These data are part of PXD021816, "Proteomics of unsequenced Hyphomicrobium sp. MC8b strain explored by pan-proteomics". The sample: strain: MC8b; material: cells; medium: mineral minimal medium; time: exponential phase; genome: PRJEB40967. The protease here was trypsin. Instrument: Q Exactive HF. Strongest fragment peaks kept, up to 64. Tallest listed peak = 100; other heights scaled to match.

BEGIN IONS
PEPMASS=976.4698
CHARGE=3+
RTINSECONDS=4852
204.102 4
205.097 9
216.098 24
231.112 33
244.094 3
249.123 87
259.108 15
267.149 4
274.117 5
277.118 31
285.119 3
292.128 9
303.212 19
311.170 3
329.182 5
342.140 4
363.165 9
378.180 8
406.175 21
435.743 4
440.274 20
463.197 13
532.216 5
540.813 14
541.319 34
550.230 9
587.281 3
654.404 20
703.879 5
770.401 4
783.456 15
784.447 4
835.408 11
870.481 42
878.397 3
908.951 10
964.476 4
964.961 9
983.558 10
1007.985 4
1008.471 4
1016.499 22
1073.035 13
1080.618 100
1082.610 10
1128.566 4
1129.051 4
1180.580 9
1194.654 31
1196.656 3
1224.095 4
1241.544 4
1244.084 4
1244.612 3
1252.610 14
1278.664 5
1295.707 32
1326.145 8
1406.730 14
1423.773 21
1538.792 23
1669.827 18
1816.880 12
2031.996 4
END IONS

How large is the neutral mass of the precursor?
The value is 2926.388 Da, the product of (m/z − 1.00728) and 3.

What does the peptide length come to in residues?
25 amino acid residues.

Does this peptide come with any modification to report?
No reportable modification.

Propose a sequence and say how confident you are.
EFFGSSQLSQFMDQTNPLSEITHKR
Confidence: high, 99%
Other contenders: n/a

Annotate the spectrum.
205.097 int(FG), 216.098 int(SQ), 244.094 int(DQ), 249.123 a2, 259.108 b2-H2O, 274.117 int(FGS-H2O), 277.118 b2, 292.128 int(FGS), 303.212 y2, 311.170 int(SQL-H2O), 329.182 int(SQL), 363.165 int(SQF), 406.175 b3-H2O, 435.743 y7++, 440.274 y3, 463.197 b4-H2O, 540.813 y9++, 541.319 y4, 550.230 b5-H2O, 654.404 y5, 703.879 y12-NH3++, 783.456 y6, 835.408 y14++, 870.481 y7, 878.397 b8-H2O, 908.951 y15++, 964.476 y16-NH3++, 983.558 y8, 1007.985 y17-NH3++, 1016.499 y17++, 1073.035 y18++, 1080.618 y9, 1128.566 y19-NH3++, 1180.580 y20++, 1194.654 y10, 1224.095 y21++, 1241.544 b11-NH3, 1244.084 y22-NH3++, 1252.610 y22++, 1278.664 y11-NH3, 1295.707 y11, 1326.145 y23++, 1406.730 y12-NH3, 1423.773 y12, 1538.792 y13, 1669.827 y14, 1816.880 y15, 2031.996 y17

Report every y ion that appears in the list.
y2, y3, y4, y5, y6, y7, y8, y9, y10, y11, y12, y13, y14, y15, y17, y18, y20, y21, y22 and y23.

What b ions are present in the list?
b2.